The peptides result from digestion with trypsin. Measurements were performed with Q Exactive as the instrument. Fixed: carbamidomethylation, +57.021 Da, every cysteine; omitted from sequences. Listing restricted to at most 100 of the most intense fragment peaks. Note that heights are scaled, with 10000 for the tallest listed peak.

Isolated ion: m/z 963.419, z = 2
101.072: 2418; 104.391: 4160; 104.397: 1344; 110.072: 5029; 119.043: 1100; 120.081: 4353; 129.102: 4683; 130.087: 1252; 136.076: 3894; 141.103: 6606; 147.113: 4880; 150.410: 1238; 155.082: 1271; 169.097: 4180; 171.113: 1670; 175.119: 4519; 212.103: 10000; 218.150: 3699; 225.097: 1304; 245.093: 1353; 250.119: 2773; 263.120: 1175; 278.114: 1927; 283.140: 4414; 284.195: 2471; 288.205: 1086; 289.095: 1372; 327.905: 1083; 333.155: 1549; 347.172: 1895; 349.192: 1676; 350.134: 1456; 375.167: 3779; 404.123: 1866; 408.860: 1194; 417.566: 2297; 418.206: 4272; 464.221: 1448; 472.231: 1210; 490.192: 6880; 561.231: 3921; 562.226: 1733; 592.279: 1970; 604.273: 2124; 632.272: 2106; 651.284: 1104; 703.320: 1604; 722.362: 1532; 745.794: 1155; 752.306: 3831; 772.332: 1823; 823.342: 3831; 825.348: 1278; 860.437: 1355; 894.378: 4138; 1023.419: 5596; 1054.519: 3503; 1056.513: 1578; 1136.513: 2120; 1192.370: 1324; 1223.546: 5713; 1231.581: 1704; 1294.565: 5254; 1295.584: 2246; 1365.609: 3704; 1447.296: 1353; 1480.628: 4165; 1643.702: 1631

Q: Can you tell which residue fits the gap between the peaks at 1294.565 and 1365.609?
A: Gap: 71.044 | Match: alanine (A) | Residue mass: 71.037

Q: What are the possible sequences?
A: APNYDAASIEAACQDMAK (99%)

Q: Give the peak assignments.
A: 101.072: imm Q | 129.102: y1-H2O | 130.087: y1-NH3 | 136.076: imm Y | 141.103: a2 | 147.113: y1 | 169.097: b2 | 212.103: PN internal | 218.150: y2 | 250.119: NY-CO internal | 278.114: NY internal | 283.140: b3 | 289.095: CQ internal | 349.192: y3 | 350.134: YDA internal | 375.167: PNY internal | 404.123: CQD internal | 464.221: y4 | 490.192: PNYD internal | 561.231: b5 | 592.279: y5 | 604.273: a6 | 632.272: b6 | 752.306: y6 | 772.332: b8-H2O | 823.342: y7 | 894.378: y8 | 1023.419: y9 | 1136.513: y10 | 1223.546: y11 | 1294.565: y12 | 1365.609: y13 | 1480.628: y14 | 1643.702: y15